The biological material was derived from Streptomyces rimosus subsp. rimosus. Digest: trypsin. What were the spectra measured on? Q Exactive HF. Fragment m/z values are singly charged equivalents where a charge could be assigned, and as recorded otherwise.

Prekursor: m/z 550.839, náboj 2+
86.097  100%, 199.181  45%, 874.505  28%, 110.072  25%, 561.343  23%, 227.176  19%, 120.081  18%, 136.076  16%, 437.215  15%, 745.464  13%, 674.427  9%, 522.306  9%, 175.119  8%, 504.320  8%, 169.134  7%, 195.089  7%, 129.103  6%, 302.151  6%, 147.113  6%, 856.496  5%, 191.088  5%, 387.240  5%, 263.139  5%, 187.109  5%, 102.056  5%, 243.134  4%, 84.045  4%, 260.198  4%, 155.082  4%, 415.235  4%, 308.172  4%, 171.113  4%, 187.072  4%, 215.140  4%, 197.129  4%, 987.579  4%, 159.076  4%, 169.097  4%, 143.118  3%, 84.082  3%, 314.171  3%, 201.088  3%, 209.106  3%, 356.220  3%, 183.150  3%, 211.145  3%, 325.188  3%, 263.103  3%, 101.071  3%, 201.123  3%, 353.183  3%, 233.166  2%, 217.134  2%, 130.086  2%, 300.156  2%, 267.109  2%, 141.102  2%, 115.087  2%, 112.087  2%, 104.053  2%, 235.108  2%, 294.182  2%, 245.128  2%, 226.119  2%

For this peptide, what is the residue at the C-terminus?
The residue is lysine (K).

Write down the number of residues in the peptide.
10 residues long.

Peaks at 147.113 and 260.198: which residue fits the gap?
The spacing comes out at 113.085. That corresponds to leucine or isoleucine (L/I), residue mass 113.084.

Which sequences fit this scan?
LLEAIGPFLK
Confidence: 99%

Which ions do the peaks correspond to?
y1 at 147.113, y2 at 260.198, y4 at 504.320, y5 at 561.343, y6 at 674.427, y7 at 745.464, y8 at 874.505, b2 at 227.176, b3 at 356.220, y1-H2O at 129.103, y1-NH3 at 130.086, y8-H2O at 856.496, a2 at 199.181, int(IG-CO) at 143.118, int(GP) at 155.082, int(IG) at 171.113, int(EA) at 201.088, int(LE-CO) at 215.140, int(PF-CO) at 217.134, int(LE) at 243.134, int(PF) at 245.128, int(GPF) at 302.151, int(LEA) at 314.171, int(IGPF) at 415.235, immonium E-H2O at 84.045, immonium K-NH3 at 84.082, immonium L/I at 86.097, immonium E at 102.056, immonium F at 120.081